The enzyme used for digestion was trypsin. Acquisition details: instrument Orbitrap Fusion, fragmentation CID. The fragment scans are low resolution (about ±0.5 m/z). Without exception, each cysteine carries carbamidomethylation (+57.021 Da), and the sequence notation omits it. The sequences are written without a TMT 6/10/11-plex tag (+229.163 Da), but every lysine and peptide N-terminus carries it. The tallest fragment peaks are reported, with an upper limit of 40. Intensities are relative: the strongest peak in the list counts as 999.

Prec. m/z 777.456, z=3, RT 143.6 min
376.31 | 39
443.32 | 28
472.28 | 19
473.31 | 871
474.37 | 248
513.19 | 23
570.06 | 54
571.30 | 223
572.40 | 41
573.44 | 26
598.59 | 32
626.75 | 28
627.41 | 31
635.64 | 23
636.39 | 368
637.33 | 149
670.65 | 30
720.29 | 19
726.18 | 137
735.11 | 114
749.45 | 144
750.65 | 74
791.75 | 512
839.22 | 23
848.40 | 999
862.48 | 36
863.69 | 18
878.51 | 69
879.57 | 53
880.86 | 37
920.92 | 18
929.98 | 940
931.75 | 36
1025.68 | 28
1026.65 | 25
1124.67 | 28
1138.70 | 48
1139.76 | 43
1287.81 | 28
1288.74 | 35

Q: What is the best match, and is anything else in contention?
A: GGVQPPIFLGGSEILYPK
P(correct): 99%

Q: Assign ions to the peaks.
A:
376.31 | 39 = y1
443.32 | 28 = b3
472.28 | 19 = ?
473.31 | 871 = y2
474.37 | 248 = y2 13C
513.19 | 23 = ?
570.06 | 54 = b9^2+
571.30 | 223 = b4
572.40 | 41 = b4 13C
573.44 | 26 = ?
598.59 | 32 = b10^2+
626.75 | 28 = ?
627.41 | 31 = ?
635.64 | 23 = ?
636.39 | 368 = y3
637.33 | 149 = y3 13C
670.65 | 30 = ?
720.29 | 19 = ?
726.18 | 137 = ?
735.11 | 114 = b13^2+
749.45 | 144 = y4
750.65 | 74 = y4 13C
791.75 | 512 = b14^2+
839.22 | 23 = ?
848.40 | 999 = b15^2+
862.48 | 36 = y5
863.69 | 18 = ?
878.51 | 69 = b7
879.57 | 53 = ?
880.86 | 37 = ?
920.92 | 18 = ?
929.98 | 940 = b16^2+
931.75 | 36 = ?
1025.68 | 28 = b8
1026.65 | 25 = ?
1124.67 | 28 = ?
1138.70 | 48 = b9
1139.76 | 43 = b9 13C
1287.81 | 28 = y10-H2O
1288.74 | 35 = y10-NH3

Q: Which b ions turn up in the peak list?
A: b3, b4, b7, b8, b9, b10, b13, b14, b15 and b16.